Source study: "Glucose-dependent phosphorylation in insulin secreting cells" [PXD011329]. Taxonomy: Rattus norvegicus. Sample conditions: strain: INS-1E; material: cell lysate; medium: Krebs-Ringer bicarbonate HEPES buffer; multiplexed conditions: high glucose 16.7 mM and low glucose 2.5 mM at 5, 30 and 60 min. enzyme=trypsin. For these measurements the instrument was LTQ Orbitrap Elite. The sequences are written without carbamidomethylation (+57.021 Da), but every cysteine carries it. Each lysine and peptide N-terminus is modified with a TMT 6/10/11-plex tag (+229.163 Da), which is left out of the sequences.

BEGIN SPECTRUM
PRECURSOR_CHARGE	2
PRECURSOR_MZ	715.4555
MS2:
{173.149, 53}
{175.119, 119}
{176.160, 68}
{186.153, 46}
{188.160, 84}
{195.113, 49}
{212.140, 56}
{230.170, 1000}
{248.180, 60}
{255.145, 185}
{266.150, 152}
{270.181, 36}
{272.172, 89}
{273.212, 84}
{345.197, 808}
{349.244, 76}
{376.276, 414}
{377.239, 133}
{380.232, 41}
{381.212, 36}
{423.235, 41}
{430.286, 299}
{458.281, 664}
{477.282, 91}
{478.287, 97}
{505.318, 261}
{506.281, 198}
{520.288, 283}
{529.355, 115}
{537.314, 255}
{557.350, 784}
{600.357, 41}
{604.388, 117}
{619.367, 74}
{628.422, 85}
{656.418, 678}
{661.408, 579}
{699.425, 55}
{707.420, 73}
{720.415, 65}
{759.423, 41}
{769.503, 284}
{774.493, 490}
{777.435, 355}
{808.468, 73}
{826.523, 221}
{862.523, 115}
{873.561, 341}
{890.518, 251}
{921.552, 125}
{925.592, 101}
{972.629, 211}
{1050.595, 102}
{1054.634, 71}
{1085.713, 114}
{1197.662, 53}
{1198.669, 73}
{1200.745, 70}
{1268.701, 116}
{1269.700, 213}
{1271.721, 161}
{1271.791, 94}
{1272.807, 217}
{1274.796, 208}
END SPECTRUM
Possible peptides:
#1 DIVVLGVEK, 0.99
Mods: only the fixed ones | Error: +0.5 ppm | Intensity explained: 61% | Bond coverage: 8 of 8 | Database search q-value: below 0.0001 | Measured neutral mass: 1428.896 Da | Stretches of unproven order: none
Ion assignments: 376.276 is y1, 505.318 is y2, 604.388 is y3, 661.408 is y4, 774.493 is y5, 873.561 is y6, 972.629 is y7, 1085.713 is y8, 345.197 is b1, 458.281 is b2, 557.350 is b3, 656.418 is b4, 769.503 is b5, 826.523 is b6, 925.592 is b7, 1054.634 is b8, 430.286 is a2, 529.355 is a3, 628.422 is a4, 270.181 is VLG internal, 230.170 is tag ion